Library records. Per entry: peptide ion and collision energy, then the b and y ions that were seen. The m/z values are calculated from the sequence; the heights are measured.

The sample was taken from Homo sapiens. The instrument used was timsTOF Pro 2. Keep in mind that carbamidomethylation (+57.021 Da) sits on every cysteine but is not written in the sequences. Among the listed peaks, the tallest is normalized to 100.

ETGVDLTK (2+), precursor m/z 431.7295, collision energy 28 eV
248.160, int 24 = y2
288.119, int 33 = b3
361.245, int 58 = y3
476.271, int 33 = y4
502.214, int 18 = b5
575.340, int 38 = y5
632.361, int 100 = y6
733.409, int 25 = y7

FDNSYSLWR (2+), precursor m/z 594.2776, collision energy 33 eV
263.103, int 26 = b2
361.198, int 39 = y2
377.146, int 55 = b3
464.178, int 10 = b4
474.282, int 26 = y3
561.314, int 84 = y4
714.273, int 21 = b6
724.378, int 78 = y5
811.410, int 51 = y6
925.453, int 100 = y7
1040.480, int 42 = y8

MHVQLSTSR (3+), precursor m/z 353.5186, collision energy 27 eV
262.151, int 40 = y2
269.107, int 39 = b2
346.190, int 27 = y6 2+
363.199, int 100 = y3
368.175, int 41 = b3
450.231, int 95 = y4
496.234, int 54 = b4
563.315, int 23 = y5
609.318, int 19 = b5
691.373, int 47 = y6

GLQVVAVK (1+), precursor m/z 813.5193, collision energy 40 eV
299.171, int 100 = b3
317.218, int 53 = y3
398.240, int 30 = b4
416.287, int 33 = y4
497.308, int 45 = b5
515.355, int 64 = y5
568.345, int 76 = b6
643.414, int 40 = y6
667.414, int 70 = b7
756.498, int 31 = y7

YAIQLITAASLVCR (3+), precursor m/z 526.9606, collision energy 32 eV
335.150, int 55 = y2
348.192, int 45 = b3
434.218, int 53 = y3
476.250, int 57 = b4
547.302, int 64 = y4
589.334, int 56 = b5
634.334, int 100 = y5
702.419, int 47 = b6
705.371, int 55 = y6
776.408, int 33 = y7
877.456, int 72 = y8
990.540, int 50 = y9

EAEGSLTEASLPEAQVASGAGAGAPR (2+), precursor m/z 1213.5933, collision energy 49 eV
343.209, int 52 = y3
587.267, int 36 = b6
599.326, int 100 = y7
656.347, int 33 = y8
814.417, int 56 = y10
888.395, int 22 = b9
1338.676, int 38 = y15

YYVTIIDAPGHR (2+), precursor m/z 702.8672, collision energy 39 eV
312.178, int 2 = y2
327.134, int 45 = b2
369.199, int 2 = y3
426.202, int 4 = b3
466.252, int 22 = y4
527.250, int 3 = b4
537.289, int 3 = y5
640.334, int 3 = b5
652.316, int 31 = y6
753.418, int 1 = b6
765.400, int 100 = y7
868.445, int 2 = b7
878.484, int 34 = y8
939.482, int 1 = b8
979.532, int 18 = y9
1078.600, int 24 = y10
1230.615, int 1 = b11
1241.664, int 2 = y11

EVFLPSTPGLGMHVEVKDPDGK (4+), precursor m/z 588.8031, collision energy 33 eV
376.187, int 16 = b3
416.214, int 86 = y4
489.271, int 14 = b4
493.761, int 76 = y9 2+
531.241, int 46 = y5
562.291, int 60 = y10 2+
586.324, int 34 = b5
659.336, int 71 = y6
673.356, int 39 = b6
712.864, int 52 = y13 2+
741.375, int 77 = y14 2+
758.404, int 55 = y7
774.403, int 37 = b7
789.901, int 100 = y15 2+
840.425, int 59 = y16 2+
883.941, int 63 = y17 2+
887.447, int 82 = y8
932.467, int 49 = y18 2+
986.515, int 59 = y9
1123.574, int 28 = y10

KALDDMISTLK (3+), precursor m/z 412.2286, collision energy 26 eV
260.197, int 51 = y2
428.250, int 38 = b4
448.277, int 49 = y4
543.277, int 100 = b5
561.361, int 57 = y5
674.318, int 45 = b6
692.401, int 6 = y6

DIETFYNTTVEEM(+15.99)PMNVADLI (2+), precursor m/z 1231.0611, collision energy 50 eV
245.186, int 58 = y2
459.209, int 90 = b4
872.455, int 83 = y8
984.431, int 98 = b8
1277.575, int 100 = y11

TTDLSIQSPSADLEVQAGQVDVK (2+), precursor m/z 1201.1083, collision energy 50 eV
246.181, int 56 = y2
318.130, int 100 = b3
431.214, int 74 = b4
460.277, int 51 = y4
518.246, int 37 = b5
588.335, int 56 = y5
631.330, int 78 = b6
645.357, int 30 = y6
716.394, int 38 = y7
759.388, int 64 = b7
844.452, int 33 = y8
846.420, int 57 = b8
943.521, int 18 = y9
1101.542, int 63 = b11
1371.711, int 41 = y13
1458.743, int 32 = y14
1555.796, int 7 = y15

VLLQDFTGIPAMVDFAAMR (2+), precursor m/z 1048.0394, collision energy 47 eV
306.159, int 42 = y2
326.244, int 46 = b3
377.197, int 46 = y3
569.329, int 80 = b5
595.302, int 34 = y5
710.329, int 76 = y6
716.398, int 69 = b6
809.397, int 46 = y7
817.445, int 31 = b7
874.467, int 74 = b8
940.438, int 42 = y8
987.551, int 45 = b9
1011.475, int 35 = y9
1084.604, int 18 = b10
1108.528, int 100 = y10
1155.641, int 15 = b11
1221.612, int 16 = y11
1278.633, int 25 = y12
1379.681, int 35 = y13
1526.749, int 20 = y14

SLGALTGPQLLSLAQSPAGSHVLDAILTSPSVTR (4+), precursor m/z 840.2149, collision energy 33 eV
138.587, int 6 = y2 2+
329.182, int 98 = b4
442.266, int 48 = b5
543.314, int 60 = b6
559.320, int 100 = y5
600.335, int 59 = b7
646.352, int 58 = y6
697.388, int 94 = b8
747.400, int 34 = y7
825.446, int 38 = b9
860.484, int 37 = y8
910.997, int 100 = y18 2+
954.513, int 83 = y19 2+
973.568, int 49 = y9
1018.542, int 37 = y20 2+
1051.615, int 40 = b11
1054.061, int 34 = y21 2+
1193.142, int 64 = b25 2+
1249.684, int 51 = b26 2+
1272.716, int 27 = y12

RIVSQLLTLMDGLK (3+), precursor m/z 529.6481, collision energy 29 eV
270.192, int 35 = b2
317.218, int 40 = y3
349.221, int 31 = b6 2+
369.261, int 22 = b3
389.212, int 23 = y7 2+
405.763, int 19 = b7 2+
432.245, int 12 = y4
456.287, int 46 = b8 2+
456.293, int 16 = b4
563.286, int 26 = y5
584.352, int 72 = b5
676.370, int 30 = y6
697.436, int 38 = b6
777.417, int 100 = y7
810.520, int 20 = b7
890.502, int 44 = y8
911.567, int 19 = b8
1003.586, int 15 = y9